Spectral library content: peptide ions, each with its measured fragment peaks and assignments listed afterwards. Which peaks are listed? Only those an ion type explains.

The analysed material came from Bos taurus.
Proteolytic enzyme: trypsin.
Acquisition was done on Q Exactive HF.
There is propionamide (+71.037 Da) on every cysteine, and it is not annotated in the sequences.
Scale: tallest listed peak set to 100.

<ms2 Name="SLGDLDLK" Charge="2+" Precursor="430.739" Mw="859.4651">
<mz>60.045 84.081 86.097 129.102 130.086 143.117 147.113 171.112 173.128 201.123 229.118 260.197 286.140 375.223 401.166 486.257 488.307 660.355</mz>
<I>7.5 6.1 46.1 9.4 3.4 2.4 8.2 2.4 100.0 15.7 2.9 15.1 2.9 3.5 7.4 2.6 6.3 27.4</I>
<label>"a1" "K-NH3 immonium" "L/I immonium" "y1-H2O" "y1-NH3" "internal LG-CO" "y1" "internal LG" "a2" "b2" "internal DL" "y2" "internal LGD" "y3" "internal GDLD" "b5" "y4" "y6"</label>
</ms2>
ID confidence: 0.99

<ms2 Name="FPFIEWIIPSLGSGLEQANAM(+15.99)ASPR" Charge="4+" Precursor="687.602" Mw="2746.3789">
<mz>245.128 272.172 358.212 359.205 429.210 430.242 481.237 487.256 513.277 577.273 634.318 648.309 673.333 698.354 762.356 769.396 820.404 833.390 851.424 933.487 944.436 961.448 1026.493 1046.562 1090.488</mz>
<I>25.0 50.2 16.7 41.5 15.9 54.0 17.8 27.1 17.2 36.8 18.2 39.1 22.8 26.5 65.5 26.1 78.9 41.5 50.4 100.0 13.7 24.0 15.5 42.0 20.8</I>
<label>"b2" "y2" "internal PFI" "y3" "internal IEW" "y4" "y9²⁺" "internal PFIE" "y5-CH4SO" "y5" "b5" "y6" "internal PFIEW" "y7-CH4SO" "y7" "y8-CH4SO" "b6" "y8" "y17²⁺" "b7" "y9-NH3" "y9" "y10-CH4SO" "b8" "y10"</label>
</ms2>
ID confidence: 0.99

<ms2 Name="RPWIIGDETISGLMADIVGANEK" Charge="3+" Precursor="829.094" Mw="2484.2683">
<mz>171.113 173.128 187.144 201.124 213.160 215.139 228.134 270.181 390.198 461.234 518.257 617.322 625.825 654.343 730.405 838.448 845.432 916.476 1047.512 1050.528 1068.549 1181.618 1217.636 1304.651 1325.700</mz>
<I>58.3 79.7 45.5 52.9 30.2 28.8 30.4 43.9 38.6 48.4 100.0 81.0 30.8 43.4 36.3 32.5 72.6 81.4 81.9 59.9 70.6 30.5 28.3 44.1 84.1</I>
<label>"internal IG" "internal IS-CO" "internal TI-CO" "internal IS" "internal IV" "internal TI" "internal VGA" "internal IVG" "y3" "y4" "y5" "y6" "b11-H2O²⁺" "b12-H2O²⁺" "y7" "b7" "y8" "y9" "y10" "b9-H2O" "b9" "b10" "y12" "y13" "b12"</label>
</ms2>
ID confidence: 0.99

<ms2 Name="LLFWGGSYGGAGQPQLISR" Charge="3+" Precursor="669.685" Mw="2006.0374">
<mz>159.092 173.128 175.119 186.087 199.180 201.123 226.119 227.176 262.151 357.219 375.237 488.317 713.430 881.470 898.506 1038.511 1083.577</mz>
<I>11.8 13.3 14.5 11.8 17.0 12.2 10.8 18.4 11.5 27.2 8.8 12.5 100.0 8.7 13.7 6.2 8.3</I>
<label>"W immonium" "internal IS-CO" "y1" "internal GQ" "a2" "internal IS" "internal QP" "b2" "y2" "y6²⁺" "y3" "y4" "y6" "y8-NH3" "y8" "b10" "y11"</label>
</ms2>
ID confidence: 0.99